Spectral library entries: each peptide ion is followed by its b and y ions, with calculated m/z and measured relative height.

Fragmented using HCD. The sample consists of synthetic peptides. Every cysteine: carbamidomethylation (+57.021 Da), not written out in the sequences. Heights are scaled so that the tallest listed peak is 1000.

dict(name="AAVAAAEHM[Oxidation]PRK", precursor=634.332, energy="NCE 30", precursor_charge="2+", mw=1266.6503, mzs=np.array([242.150, 313.187, 384.224, 400.267, 455.261, 478.243, 513.761, 547.302, 563.295, 598.814, 684.361, 813.404, 868.398, 884.441, 955.478, 1026.515]), intensities=np.array([890, 720, 350, 630, 210, 700, 930, 390, 870, 320, 650, 590, 250, 1000, 840, 640]), label=["b3", "b4", "b5", "y3", "b6", "y8^2", "y9^2", "y4", "y10^2", "y11^2", "y5", "y6", "b9", "y7", "y8", "y9"])

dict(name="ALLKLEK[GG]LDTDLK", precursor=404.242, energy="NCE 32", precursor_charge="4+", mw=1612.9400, mzs=np.array([147.113, 185.128, 238.639, 260.197, 298.213, 375.224, 426.307, 473.764, 476.271, 477.280, 539.392, 591.298, 594.827, 658.875, 668.434, 704.383, 715.417, 946.520, 1075.563, 1188.647]), intensities=np.array([460, 210, 20, 1000, 20, 150, 10, 30, 390, 80, 20, 540, 30, 200, 30, 310, 60, 50, 50, 50]), label=["y1", "b2", "y4^2", "y2", "b3", "y3", "b4", "y7^2", "y4", "y11^3", "b5", "y5", "y9^2", "y10^2", "b6", "y6", "y11^2", "y7", "y8", "y9"])

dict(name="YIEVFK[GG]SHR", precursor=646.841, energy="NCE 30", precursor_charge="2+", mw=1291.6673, mzs=np.array([175.119, 277.155, 312.178, 394.712, 399.210, 406.197, 444.246, 505.266, 508.767, 565.309, 641.348, 652.334, 788.416, 887.485, 894.472, 981.504, 1016.527, 1118.563, 1129.611]), intensities=np.array([110, 330, 60, 80, 180, 310, 80, 60, 240, 160, 230, 10, 610, 430, 10, 10, 1000, 20, 50]), label=["y1", "b2", "y2", "y5^2", "y3", "b3", "y6^2", "b4", "y7^2", "y8^2", "y4", "b5", "y5", "y6", "b6", "b7", "y7", "b8", "y8"])

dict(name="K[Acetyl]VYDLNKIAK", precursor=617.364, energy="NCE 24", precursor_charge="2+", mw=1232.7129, mzs=np.array([147.113, 218.150, 270.181, 331.234, 433.245, 459.329, 482.777, 508.792, 544.311, 548.271, 573.372, 661.356, 686.456, 801.483, 903.493, 964.546, 1016.578, 1063.615, 1087.615]), intensities=np.array([110, 130, 380, 60, 70, 20, 50, 20, 20, 90, 70, 20, 100, 130, 30, 1000, 120, 50, 130]), label=["y1", "y2", "b2", "y3", "b3", "y4", "y8^2", "b8^2", "b9^2", "b4", "y5", "b5", "y6", "y7", "b7", "y8", "b8", "y9", "b9"])

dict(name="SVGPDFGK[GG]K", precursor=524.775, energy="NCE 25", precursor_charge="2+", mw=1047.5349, mzs=np.array([147.113, 187.108, 244.129, 389.251, 403.214, 431.725, 446.272, 456.209, 481.259, 593.341, 708.367, 805.420, 862.442, 902.437]), intensities=np.array([20, 200, 60, 10, 250, 1000, 80, 10, 50, 80, 50, 100, 480, 10]), label=["y1", "b2", "b3", "y2", "y6^2", "y7^2", "y3", "b5", "y8^2", "y4", "y5", "y6", "y7", "b8"])